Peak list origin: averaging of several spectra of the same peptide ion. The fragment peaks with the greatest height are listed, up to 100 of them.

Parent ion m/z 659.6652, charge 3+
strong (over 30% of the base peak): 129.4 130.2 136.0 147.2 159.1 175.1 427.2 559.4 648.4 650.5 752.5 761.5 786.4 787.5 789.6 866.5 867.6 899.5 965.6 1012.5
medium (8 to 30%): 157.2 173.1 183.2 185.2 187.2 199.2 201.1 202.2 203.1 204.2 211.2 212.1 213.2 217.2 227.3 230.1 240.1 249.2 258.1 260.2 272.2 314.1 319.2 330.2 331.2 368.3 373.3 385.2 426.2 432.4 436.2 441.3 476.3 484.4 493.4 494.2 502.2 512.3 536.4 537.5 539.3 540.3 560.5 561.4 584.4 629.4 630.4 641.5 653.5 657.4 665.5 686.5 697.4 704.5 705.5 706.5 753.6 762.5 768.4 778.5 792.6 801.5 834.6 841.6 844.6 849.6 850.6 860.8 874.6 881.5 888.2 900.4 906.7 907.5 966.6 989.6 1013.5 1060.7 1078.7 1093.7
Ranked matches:
1. DSSETHEILVNSEYLLK (very high)
Modified residues: none
Monoisotopic mass: 1975.9739 Da
Matched intensity: 37%
Residues whose order the peaks leave open: D1-S2, E4-H6
Peak annotations: y1 147.2 | y2 260.2 | y3 373.3 | y4 536.4 | y5 665.5 | y6 752.5 | y7 866.5 | y8 965.6 | y9 1078.7 | y14^2 844.6 | y15^2 888.2 | b6 657.4 | b7 786.4 | b8 899.5 | b9 1012.5 | b2-18 185.2 | b3-18 272.2 | b5-18 502.2 | b8-18 881.5 | a2 175.1 | imm Y 136.0 | y6 13C 753.6 | b7 13C 787.5 | y7 13C 867.6 | b8 13C 900.4 | y8 13C 966.6 | b9 13C 1013.5

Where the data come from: The sample comes from Zea mays. Dissociation method: HCD. MS2 resolution: low (0.5 m/z tolerance).